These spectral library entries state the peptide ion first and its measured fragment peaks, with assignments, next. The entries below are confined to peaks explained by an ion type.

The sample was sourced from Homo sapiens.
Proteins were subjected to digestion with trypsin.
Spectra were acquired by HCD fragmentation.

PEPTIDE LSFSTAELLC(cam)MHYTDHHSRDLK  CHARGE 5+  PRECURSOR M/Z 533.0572
m/z 201.124: 263 <b2>;
m/z 260.197: 999 <y2>;
m/z 330.180: 315 <b3-H2O>;
m/z 378.212: 307 <y6 2+>;
m/z 417.213: 168 <b4-H2O>;
m/z 429.138: 188 <int(C(cam)MH)>;
m/z 446.741: 988 <y7 2+>;
m/z 517.205: 187 <int(HYTD)>;
m/z 518.265: 254 <b5-H2O>;
m/z 554.780: 155 <y9 2+>;
m/z 567.253: 548 <y13 3+>;
m/z 589.293: 166 <b6-H2O>;
m/z 604.948: 831 <y14 3+>;
m/z 618.360: 613 <y5>;
m/z 642.641: 379 <y15 3+>;
m/z 704.840: 778 <y11 2+>;
m/z 755.414: 542 <y6>;
m/z 770.359: 592 <y12 2+>;
m/z 841.369: 258 <y13-H2O 2+>;
m/z 841.869: 290 <y13-NH3 2+>;
m/z 850.375: 987 <y13 2+>;
m/z 892.475: 518 <y7>;
m/z 898.406: 282 <y14-NH3 2+>;
m/z 906.915: 571 <y14 2+>;
m/z 963.461: 189 <y15 2+>;
m/z 1108.553: 268 <y9>;
m/z 1271.609: 166 <y10>
ID confidence: 99%

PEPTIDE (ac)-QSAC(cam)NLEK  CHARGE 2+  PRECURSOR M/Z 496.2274
m/z 101.070: 72 <Q immonium>;
m/z 102.055: 103 <E immonium>;
m/z 129.102: 250 <y1-H2O>;
m/z 130.086: 201 <y1-NH3>;
m/z 133.043: 182 <C(cam) immonium>;
m/z 143.081: 313 <a1>;
m/z 147.113: 441 <y1>;
m/z 159.075: 24 <int(SA)>;
m/z 228.135: 45 <int(NL)>;
m/z 230.114: 76 <a2>;
m/z 232.074: 78 <int(AC(cam))>;
m/z 240.097: 71 <b2-H2O>;
m/z 241.082: 170 <b2-NH3>;
m/z 258.108: 53 <b2>;
m/z 258.144: 227 <y2-H2O>;
m/z 275.080: 141 <int(C(cam)N)>;
m/z 276.155: 268 <y2>;
m/z 311.134: 102 <b3-H2O>;
m/z 312.121: 27 <b3-NH3>;
m/z 329.146: 67 <b3>;
m/z 332.159: 56 <y5 2+>;
m/z 346.118: 169 <int(AC(cam)N)>;
m/z 357.176: 59 <int(NLE)>;
m/z 367.680: 38 <y6 2+>;
m/z 388.166: 66 <int(C(cam)NL)>;
m/z 389.239: 183 <y3>;
m/z 433.149: 28 <int(SAC(cam)N)>;
m/z 459.200: 107 <int(AC(cam)NL)>;
m/z 486.255: 60 <y4-NH3>;
m/z 487.221: 297 <precursor-H2O 2+>;
m/z 503.282: 282 <y4>;
m/z 517.210: 28 <int(C(cam)NLE)>;
m/z 585.213: 59 <b5-H2O>;
m/z 663.312: 591 <y5>;
m/z 716.306: 29 <b6>;
m/z 717.327: 31 <y6-NH3>;
m/z 734.348: 999 <y6>;
m/z 821.382: 438 <y7>
ID confidence: 99%

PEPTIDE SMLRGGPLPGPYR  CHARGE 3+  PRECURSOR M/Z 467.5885
m/z 127.086: 45 <int(GP-CO)>;
m/z 136.076: 20 <Y immonium>;
m/z 155.081: 72 <int(GP)>;
m/z 158.092: 15 <y1-NH3>;
m/z 175.119: 143 <y1>;
m/z 183.149: 17 <int(PL-CO)>;
m/z 191.084: 77 <a2>;
m/z 211.144: 19 <int(PL)>;
m/z 218.121: 37 <y3 2+>;
m/z 219.079: 22 <b2>;
m/z 233.128: 28 <int(PY-CO)>;
m/z 261.123: 17 <int(PY)>;
m/z 268.165: 29 <int(GPL)>;
m/z 292.652: 17 <b6-H2O 2+>;
m/z 295.158: 273 <y5 2+>;
m/z 301.657: 35 <b6 2+>;
m/z 318.145: 17 <int(GPY)>;
m/z 321.155: 23 <y2-NH3>;
m/z 338.182: 21 <y2>;
m/z 341.178: 36 <b7-H2O 2+>;
m/z 350.183: 45 <b7 2+>;
m/z 384.235: 31 <int(LRGG)>;
m/z 415.197: 22 <int(PGPY)>;
m/z 418.207: 59 <y3-NH3>;
m/z 435.234: 172 <y3>;
m/z 475.229: 78 <y4-NH3>;
m/z 488.264: 48 <b4>;
m/z 492.255: 463 <y4>;
m/z 572.281: 89 <y5-NH3>;
m/z 574.312: 70 <a6>;
m/z 584.296: 21 <b6-H2O>;
m/z 585.278: 15 <b6-NH3>;
m/z 589.308: 999 <y5>;
m/z 591.839: 94 <y11 2+>;
m/z 602.307: 523 <b6>;
m/z 699.359: 33 <b7>;
m/z 702.393: 20 <y6>;
m/z 784.448: 363 <a8>;
m/z 812.443: 171 <b8>
ID confidence: 99%

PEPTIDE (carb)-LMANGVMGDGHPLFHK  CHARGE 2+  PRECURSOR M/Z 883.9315
m/z 129.103: 333 <a1>;
m/z 130.087: 82 <y1-NH3>;
m/z 147.113: 150 <y1>;
m/z 157.097: 299 <b1>;
m/z 243.109: 78 <int(ANG)>;
m/z 266.161: 72 <y2-H2O>;
m/z 284.171: 176 <y2>;
m/z 288.138: 468 <b2>;
m/z 317.129: 83 <int(MAN)>;
m/z 342.180: 124 <int(ANGV)>;
m/z 359.175: 186 <b3>;
m/z 431.242: 79 <y3>;
m/z 456.190: 92 <b4-NH3>;
m/z 495.274: 67 <int(HPLF)>;
m/z 530.239: 611 <b5>;
m/z 629.301: 88 <b6>;
m/z 641.377: 908 <y5>;
m/z 740.360: 89 <y14 2+>;
m/z 797.378: 68 <y15-NH3 2+>;
m/z 818.425: 65 <y7-NH3>;
m/z 835.460: 454 <y7>;
m/z 950.495: 63 <y8>;
m/z 1007.507: 742 <y9>;
m/z 1120.529: 167 <y10-H2O>;
m/z 1121.515: 152 <y10-NH3>;
m/z 1138.548: 999 <y10>;
m/z 1237.623: 147 <y11>;
m/z 1294.642: 305 <y12>;
m/z 1408.681: 294 <y13>;
m/z 1479.729: 187 <y14>
ID confidence: 99%